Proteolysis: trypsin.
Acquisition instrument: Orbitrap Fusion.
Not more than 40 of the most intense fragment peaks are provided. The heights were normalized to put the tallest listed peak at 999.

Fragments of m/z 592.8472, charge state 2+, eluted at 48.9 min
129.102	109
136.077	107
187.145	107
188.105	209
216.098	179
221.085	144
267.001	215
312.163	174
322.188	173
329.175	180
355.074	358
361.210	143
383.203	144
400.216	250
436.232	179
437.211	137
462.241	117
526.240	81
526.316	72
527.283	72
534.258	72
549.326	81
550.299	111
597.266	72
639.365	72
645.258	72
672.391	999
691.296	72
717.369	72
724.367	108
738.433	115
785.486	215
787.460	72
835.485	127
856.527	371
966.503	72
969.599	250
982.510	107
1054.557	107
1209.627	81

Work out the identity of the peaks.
[(361.210, "y_3 +DVK"), (672.391, "y_6 +PLT"), (785.486, "y_7 +I"), (856.527, "y_8 +A"), (969.599, "y_9 +L"), (216.098, "b_2 +NT"), (400.216, "b_4 +LA"), (129.102, "y_1-H2O"), (188.105, "a_2")]

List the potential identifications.
1. NTLAIPLTDVK 99%

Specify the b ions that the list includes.
b2 and b4.

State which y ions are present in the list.
y3, y6, y7, y8 and y9.

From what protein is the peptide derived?
Protein-glutamine gamma-glutamyltransferase 4 (TGM4, Q3I1X6, Pan troglodytes), residues 611 to 621; the same sequence is also encoded elsewhere (other genes: 1).

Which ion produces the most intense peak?
The signal at m/z 672.391 corresponds to y_6, namely the last 6 residues (PLTDVK), charge 1+.